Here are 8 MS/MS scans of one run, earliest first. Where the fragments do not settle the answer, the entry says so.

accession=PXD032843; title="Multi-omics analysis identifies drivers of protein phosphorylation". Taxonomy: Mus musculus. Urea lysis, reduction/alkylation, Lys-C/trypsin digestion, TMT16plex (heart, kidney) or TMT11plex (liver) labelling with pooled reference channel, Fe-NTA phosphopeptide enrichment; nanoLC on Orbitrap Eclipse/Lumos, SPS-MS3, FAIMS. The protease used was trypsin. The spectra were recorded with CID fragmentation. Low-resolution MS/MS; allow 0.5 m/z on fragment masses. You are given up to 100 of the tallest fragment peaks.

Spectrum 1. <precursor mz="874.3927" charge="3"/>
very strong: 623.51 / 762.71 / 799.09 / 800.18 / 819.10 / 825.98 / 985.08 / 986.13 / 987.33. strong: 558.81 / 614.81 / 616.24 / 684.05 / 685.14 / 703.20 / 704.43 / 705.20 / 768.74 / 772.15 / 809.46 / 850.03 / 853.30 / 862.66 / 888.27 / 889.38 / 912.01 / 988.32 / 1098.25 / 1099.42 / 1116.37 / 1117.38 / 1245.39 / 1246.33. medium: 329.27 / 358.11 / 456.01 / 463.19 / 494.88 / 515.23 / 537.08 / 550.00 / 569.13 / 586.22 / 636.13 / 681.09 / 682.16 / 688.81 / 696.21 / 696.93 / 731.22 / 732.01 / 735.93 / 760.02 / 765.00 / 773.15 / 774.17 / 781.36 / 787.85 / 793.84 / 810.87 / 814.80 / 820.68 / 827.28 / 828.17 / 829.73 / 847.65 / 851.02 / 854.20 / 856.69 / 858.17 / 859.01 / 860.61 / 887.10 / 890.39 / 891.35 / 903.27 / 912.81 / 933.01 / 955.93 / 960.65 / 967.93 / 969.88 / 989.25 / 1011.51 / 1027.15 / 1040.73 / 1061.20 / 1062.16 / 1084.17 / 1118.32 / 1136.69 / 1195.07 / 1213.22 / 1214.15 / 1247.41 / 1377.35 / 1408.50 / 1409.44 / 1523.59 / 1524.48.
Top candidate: (tmt)-VWTSGQVEEYDLDADDINS(ph)R [near certain, 99%]
Mods: a TMT 6/10/11-plex tag on the N-terminus and phosphorylation on S19
Source protein: Aquaporin-1 (Aqp1, Q02013)
Position in protein: 244-263
Peak identities:
- y(3), 456.01
- b(2), 515.23
- y(4), 569.13
- b(3), 616.24
- y(5), 684.05
- y(5) 13C, 685.14
- y(11)²⁺, 688.81
- b(4), 703.20
- b(10)²⁺, 705.20
- b(11)²⁺, 762.71
- y(13)-H3PO4²⁺, 768.74
- y(7)-H3PO4, 772.15
- y(7)-H3PO4 13C, 773.15
- y(6), 799.09
- b(12)²⁺, 819.10
- y(8)-H3PO4, 887.10
- b(6), 888.27
- b(6) 13C, 889.38
- b(14)²⁺, 912.01
- y(8), 985.08
- y(8) 13C, 986.13
- b(7), 987.33
- b(7) 13C, 988.32
- y(9), 1098.25
- b(8)-NH3, 1099.42
- b(8), 1116.37
- b(8) 13C, 1117.38
- y(10), 1213.22
- y(10) 13C, 1214.15
- b(9), 1245.39
- b(10), 1408.50
- b(10) 13C, 1409.44
- b(11), 1523.59

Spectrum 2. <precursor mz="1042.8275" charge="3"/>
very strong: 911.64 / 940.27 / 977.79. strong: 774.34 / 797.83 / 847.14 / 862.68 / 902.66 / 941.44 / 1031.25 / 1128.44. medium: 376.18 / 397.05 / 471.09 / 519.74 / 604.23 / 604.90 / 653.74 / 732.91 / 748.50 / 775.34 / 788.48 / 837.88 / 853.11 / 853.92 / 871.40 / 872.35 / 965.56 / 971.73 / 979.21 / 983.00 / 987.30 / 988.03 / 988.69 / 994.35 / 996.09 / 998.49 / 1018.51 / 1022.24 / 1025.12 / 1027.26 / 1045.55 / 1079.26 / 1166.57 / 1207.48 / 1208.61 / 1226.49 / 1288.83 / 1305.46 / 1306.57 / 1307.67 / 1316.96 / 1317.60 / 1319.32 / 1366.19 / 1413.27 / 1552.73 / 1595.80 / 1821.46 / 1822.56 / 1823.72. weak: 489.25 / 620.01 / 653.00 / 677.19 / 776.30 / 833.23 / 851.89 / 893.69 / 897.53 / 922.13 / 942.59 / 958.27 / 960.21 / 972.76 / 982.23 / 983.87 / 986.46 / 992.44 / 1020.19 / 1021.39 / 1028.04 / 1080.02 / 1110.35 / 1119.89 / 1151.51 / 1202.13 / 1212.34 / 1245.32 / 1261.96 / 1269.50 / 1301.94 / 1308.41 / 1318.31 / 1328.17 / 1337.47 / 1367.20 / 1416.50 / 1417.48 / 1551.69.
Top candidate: (tmt)-S(ph)PGSGSQSSGWHEVEPGLPS(ph)PSTLK(tmt) [likely, 75%] / (tmt)-SPGS(ph)GSQSSGWHEVEPGLPS(ph)PSTLK(tmt) [long shot, 10%] / (tmt)-SPGSGS(ph)QSSGWHEVEPGLPS(ph)PSTLK(tmt) [long shot, 5%]
Source protein: Nuclear factor 1 A-type (Nfia, Q02780)
Position in protein: 323-347
Peak identities under the best match:
- y(1), 376.18
- b(1), 397.05
- y(2), 489.25
- y(10)-H3PO4²⁺, 604.23
- y(9)²⁺, 604.90
- y(10)²⁺, 653.74
- b(12)²⁺, 732.91
- b(13)-H3PO4²⁺, 748.50
- y(5), 774.34
- y(5) 13C, 775.34
- b(14)-H3PO4²⁺ or b(13)²⁺, 797.83
- b(14)²⁺, 847.14
- b(15)-H3PO4²⁺, 862.68
- b(15)-H2O²⁺ or b(15)-NH3²⁺, 902.66
- b(15)²⁺, 911.64
- y(7)-H3PO4, 940.27
- b(9)-H3PO4, 986.46
- b(18)-H3PO4²⁺, 996.09
- b(20)-H3PO4²⁺, 1128.44
- y(8), 1151.51
- y(10)-H3PO4 or y(20)-H2O²⁺, 1207.48
- y(9), 1208.61
- y(10), 1305.46
- y(23)²⁺, 1317.60
- b(15), 1821.46

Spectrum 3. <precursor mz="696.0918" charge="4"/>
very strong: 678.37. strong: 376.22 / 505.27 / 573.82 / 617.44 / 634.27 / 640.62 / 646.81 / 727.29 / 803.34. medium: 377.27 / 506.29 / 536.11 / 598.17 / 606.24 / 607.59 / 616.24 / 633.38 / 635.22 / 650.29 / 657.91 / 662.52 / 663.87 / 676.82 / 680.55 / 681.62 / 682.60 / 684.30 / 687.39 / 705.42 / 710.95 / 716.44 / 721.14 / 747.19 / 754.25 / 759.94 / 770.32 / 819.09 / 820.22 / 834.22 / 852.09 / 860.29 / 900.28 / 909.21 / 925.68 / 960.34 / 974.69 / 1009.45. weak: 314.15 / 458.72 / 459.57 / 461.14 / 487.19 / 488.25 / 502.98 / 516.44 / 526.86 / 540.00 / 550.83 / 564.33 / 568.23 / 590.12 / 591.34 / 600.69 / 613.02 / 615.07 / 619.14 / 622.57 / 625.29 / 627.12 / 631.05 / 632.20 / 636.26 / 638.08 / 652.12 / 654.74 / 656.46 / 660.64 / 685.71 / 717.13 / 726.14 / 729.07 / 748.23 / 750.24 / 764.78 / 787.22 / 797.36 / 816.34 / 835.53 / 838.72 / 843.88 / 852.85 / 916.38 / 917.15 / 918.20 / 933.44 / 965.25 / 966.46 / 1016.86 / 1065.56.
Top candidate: (tmt)-QM(ox)NMS(ph)PPPGNAGPVIMSLEEK(tmt) [likely, 80%] / (tmt)-QMNM(ox)S(ph)PPPGNAGPVIMSLEEK(tmt) [long shot, 20%]
Peak identities under the best match:
- y(1), 376.22
- y(1) 13C, 377.27
- y(2) or b(2), 505.27
- y(3)-H2O, 616.24
- y(3), 634.27
- y(3) 13C, 635.22
- b(12)-H3PO4²⁺, 705.42
- b(13)²⁺ or b(14)-H3PO4²⁺, 803.34
- b(15)-H3PO4²⁺, 860.29
- b(15)²⁺, 909.21
- b(6)-H3PO4, 916.38
- b(16)-H3PO4²⁺, 925.68

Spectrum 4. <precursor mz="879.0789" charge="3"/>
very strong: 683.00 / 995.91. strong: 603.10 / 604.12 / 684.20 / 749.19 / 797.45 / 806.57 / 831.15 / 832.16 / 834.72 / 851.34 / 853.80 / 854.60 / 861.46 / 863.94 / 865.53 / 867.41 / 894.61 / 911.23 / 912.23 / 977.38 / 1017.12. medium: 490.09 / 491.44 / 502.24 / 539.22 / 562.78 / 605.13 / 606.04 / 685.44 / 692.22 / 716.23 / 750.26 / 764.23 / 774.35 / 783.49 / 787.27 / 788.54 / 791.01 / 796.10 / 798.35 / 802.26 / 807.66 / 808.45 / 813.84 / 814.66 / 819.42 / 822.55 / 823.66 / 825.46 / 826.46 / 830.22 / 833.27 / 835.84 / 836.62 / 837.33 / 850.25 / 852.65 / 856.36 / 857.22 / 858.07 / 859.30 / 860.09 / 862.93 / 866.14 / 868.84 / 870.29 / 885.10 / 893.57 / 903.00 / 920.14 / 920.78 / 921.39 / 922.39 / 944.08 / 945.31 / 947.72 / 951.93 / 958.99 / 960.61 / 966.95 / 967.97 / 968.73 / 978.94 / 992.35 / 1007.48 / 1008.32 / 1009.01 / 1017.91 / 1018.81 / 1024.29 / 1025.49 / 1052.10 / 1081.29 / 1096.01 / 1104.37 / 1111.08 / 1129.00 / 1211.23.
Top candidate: (tmt)-FIC(cam)VTPTTC(cam)S(ph)NTIDLPM(ox)SPR [toss-up, 40%] / (tmt)-FIC(cam)VTPTT(ph)C(cam)SNTIDLPM(ox)SPR [long shot, 15%] / (tmt)-FIC(cam)VTPTTC(cam)SNT(ph)IDLPM(ox)SPR [long shot, 15%] / (tmt)-FIC(cam)VTPT(ph)TC(cam)SNTIDLPM(ox)SPR [long shot, 10%]
Peak identities under the best match:
- b(2), 490.09
- y(5), 603.10
- y(5) 13C, 604.12
- y(6), 716.23
- b(4), 749.19
- b(4) 13C, 750.26
- b(12)-H3PO4²⁺, 797.45
- y(7), 831.15
- b(5), 850.25
- b(13)-H3PO4²⁺, 853.80
- b(13)²⁺, 903.00
- b(14)-H3PO4²⁺, 911.23
- b(15)-H3PO4²⁺, 967.97
- b(15)²⁺, 1017.12

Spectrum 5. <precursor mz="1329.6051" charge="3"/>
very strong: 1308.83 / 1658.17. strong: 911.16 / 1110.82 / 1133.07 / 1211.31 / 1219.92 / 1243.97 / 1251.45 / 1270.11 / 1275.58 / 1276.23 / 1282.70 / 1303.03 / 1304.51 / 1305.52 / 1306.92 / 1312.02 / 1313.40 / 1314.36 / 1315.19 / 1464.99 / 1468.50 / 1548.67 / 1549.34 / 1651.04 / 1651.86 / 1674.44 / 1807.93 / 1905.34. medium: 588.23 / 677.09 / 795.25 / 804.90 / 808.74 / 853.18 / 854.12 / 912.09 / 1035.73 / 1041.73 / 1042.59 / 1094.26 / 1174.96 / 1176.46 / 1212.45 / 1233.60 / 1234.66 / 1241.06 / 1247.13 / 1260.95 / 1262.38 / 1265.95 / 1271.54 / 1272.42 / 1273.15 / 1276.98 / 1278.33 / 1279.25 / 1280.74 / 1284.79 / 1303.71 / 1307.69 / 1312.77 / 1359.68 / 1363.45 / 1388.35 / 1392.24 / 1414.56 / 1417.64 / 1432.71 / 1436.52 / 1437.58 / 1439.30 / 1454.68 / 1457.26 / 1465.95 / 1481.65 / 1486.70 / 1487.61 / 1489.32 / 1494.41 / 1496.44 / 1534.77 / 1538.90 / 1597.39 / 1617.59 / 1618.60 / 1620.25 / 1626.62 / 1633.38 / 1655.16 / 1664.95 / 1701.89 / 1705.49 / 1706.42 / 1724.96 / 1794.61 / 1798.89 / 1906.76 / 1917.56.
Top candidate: (tmt)-STST(ph)PNVHMVSTTAPM(ox)DSSLMQFTAQSFSTDAAGR [long shot, 25%] / (tmt)-STS(ph)TPNVHMVSTTAPM(ox)DSSLMQFTAQSFSTDAAGR [long shot, 15%] / (tmt)-S(ph)TSTPNVHM(ox)VSTTAPMDSSLMQFTAQSFSTDAAGR [long shot, 10%] / (tmt)-STSTPNVHMVSTTAPM(ox)DSS(ph)LMQFTAQSFSTDAAGR [long shot, 5%]
Peak identities under the best match:
- y(11), 1110.82
- y(12), 1211.31
- y(12) 13C, 1212.45
- b(21)²⁺, 1251.45
- y(25)²⁺, 1312.77
- b(22)²⁺, 1315.19
- b(10), 1363.45
- b(11)-H2O, 1432.71
- b(24)²⁺, 1439.30
- y(14), 1486.70
- y(14) 13C, 1487.61
- y(28)²⁺, 1496.44
- b(12)-NH3, 1534.77
- b(26)²⁺, 1538.90
- y(15), 1617.59
- y(15) 13C, 1618.60
- b(34)²⁺, 1906.76

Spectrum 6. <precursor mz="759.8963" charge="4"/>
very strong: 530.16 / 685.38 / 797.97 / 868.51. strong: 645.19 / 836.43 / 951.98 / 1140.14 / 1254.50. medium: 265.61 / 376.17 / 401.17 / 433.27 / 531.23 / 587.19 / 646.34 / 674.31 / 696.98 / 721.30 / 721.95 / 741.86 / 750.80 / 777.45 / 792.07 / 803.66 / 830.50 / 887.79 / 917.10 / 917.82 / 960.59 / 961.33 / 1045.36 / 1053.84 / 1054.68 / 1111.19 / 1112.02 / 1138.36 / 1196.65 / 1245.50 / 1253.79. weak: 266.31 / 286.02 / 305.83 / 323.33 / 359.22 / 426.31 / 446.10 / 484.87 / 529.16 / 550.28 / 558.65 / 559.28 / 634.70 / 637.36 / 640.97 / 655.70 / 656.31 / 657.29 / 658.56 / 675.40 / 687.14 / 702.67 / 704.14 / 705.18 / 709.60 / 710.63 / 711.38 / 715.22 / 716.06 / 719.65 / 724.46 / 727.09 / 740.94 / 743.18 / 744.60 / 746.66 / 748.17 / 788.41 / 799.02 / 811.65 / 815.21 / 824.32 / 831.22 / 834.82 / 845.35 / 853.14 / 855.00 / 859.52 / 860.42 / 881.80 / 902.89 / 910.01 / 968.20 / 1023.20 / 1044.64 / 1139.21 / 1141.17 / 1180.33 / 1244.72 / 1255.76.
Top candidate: (tmt)-VLTPTQVMNRPSS(ph)ISWDGLDPGK(tmt) [likely, 75%] / (tmt)-VLTPTQVMNRPS(ph)SISWDGLDPGK(tmt) [long shot, 15%] / (tmt)-VLTPTQVMNRPSSIS(ph)WDGLDPGK(tmt) [long shot, 10%]
Source protein: Phosphatidylethanolamine-binding protein 1 (Pebp1, P70296)
Position in protein: 40-62
Peak identities under the best match:
- y(3)²⁺, 265.61
- y(1), 376.17
- y(2), 433.27
- y(3), 530.16
- y(3) 13C, 531.23
- y(4), 645.19
- y(4) 13C, 646.34
- b(10)²⁺, 685.38
- b(14)-H3PO4²⁺, 868.51
- b(15)-H2O²⁺, 951.98
- b(15)²⁺, 961.33
- b(16)²⁺, 1053.84
- b(17)²⁺, 1112.02
- b(18)²⁺, 1140.14
- b(19)²⁺ or b(9)-NH3, 1196.65
- b(20)²⁺, 1254.50

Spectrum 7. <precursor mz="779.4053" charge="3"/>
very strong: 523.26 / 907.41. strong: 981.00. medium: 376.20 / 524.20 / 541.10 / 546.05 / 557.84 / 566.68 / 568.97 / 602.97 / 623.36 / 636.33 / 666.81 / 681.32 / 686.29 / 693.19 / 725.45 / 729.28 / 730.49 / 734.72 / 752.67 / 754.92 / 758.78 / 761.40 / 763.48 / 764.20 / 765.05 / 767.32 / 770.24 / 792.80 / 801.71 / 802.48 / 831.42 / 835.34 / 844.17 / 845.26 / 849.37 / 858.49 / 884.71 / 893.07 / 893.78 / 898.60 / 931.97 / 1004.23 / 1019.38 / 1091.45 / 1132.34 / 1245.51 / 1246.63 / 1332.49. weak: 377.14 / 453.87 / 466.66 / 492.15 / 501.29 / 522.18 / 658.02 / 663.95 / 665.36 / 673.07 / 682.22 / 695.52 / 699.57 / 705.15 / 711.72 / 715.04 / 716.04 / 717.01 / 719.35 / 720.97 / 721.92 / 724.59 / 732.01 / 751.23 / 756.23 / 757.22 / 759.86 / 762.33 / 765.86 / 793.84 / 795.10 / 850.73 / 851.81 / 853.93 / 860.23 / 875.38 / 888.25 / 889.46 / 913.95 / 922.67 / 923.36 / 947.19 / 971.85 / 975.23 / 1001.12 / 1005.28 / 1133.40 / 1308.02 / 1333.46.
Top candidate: (tmt)-MLENQSSLLSGSS(ph)GIFK(tmt) [likely, 70%] / (tmt)-MLENQSSLLSGS(ph)SGIFK(tmt) [long shot, 25%]
Source protein: Monocarboxylate transporter 10 (Slc16a10, Q3U9N9)
Position in protein: 489-505
Peak identities under the best match:
- y(1), 376.20
- y(1) 13C, 377.14
- y(2), 523.26
- y(2) 13C, 524.20
- b(8)-H2O²⁺, 557.84
- b(8)²⁺, 566.68
- y(9)²⁺, 602.97
- b(9)²⁺, 623.36
- y(3), 636.33
- b(10)²⁺, 666.81
- b(11)-H2O²⁺, 686.29
- y(13)-H3PO4²⁺, 761.40
- b(5), 845.26
- y(6)-H3PO4, 849.37
- b(15)-H3PO4²⁺ or y(14)-H2O²⁺, 858.49
- y(5), 860.23
- b(15)-H2O²⁺, 898.60
- b(15)²⁺, 907.41
- y(15)²⁺ or b(16)-H3PO4²⁺, 931.97
- b(16)²⁺, 981.00
- b(7), 1019.38
- y(8), 1091.45
- b(8), 1132.34
- b(8) 13C, 1133.40
- b(9), 1245.51
- b(9) 13C, 1246.63
- b(10), 1332.49
- b(10) 13C, 1333.46

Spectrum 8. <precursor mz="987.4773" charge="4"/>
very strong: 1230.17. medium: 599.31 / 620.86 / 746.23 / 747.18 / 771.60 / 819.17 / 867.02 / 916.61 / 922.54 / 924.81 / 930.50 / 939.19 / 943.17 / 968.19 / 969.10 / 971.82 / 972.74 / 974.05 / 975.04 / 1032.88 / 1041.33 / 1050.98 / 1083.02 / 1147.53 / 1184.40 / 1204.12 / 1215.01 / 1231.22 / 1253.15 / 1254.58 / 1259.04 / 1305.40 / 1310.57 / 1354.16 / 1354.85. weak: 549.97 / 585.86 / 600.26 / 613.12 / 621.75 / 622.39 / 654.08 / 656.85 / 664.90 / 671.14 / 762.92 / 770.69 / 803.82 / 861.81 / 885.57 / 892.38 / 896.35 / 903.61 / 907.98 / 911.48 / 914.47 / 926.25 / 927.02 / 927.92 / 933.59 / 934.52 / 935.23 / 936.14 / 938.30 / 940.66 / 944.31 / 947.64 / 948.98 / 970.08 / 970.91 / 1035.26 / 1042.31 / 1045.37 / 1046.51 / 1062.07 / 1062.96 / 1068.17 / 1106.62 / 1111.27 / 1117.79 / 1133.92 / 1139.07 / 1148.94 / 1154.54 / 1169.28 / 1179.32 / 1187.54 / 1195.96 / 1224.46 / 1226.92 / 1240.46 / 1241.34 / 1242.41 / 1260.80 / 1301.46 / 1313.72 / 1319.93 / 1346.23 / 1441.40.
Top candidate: (tmt)-ADSS(ph)EELGAAAETLETQSGSFLDSPVGNQFPTLIR [toss-up, 45%] / (tmt)-ADS(ph)SEELGAAAETLETQSGSFLDSPVGNQFPTLIR [long shot, 35%]
Source protein: Protein 4.1 (Epb41, A0A068WAQ5)
Position in protein: 592-626
Peak identities under the best match:
- y(5), 599.31
- y(5) 13C, 600.26
- b(10)²⁺, 620.86
- y(6), 746.23
- y(17)²⁺, 924.81
- y(18)²⁺, 968.19
- y(20)²⁺, 1083.02
- y(21)²⁺ or b(21)-H3PO4²⁺, 1147.53
- b(10), 1240.46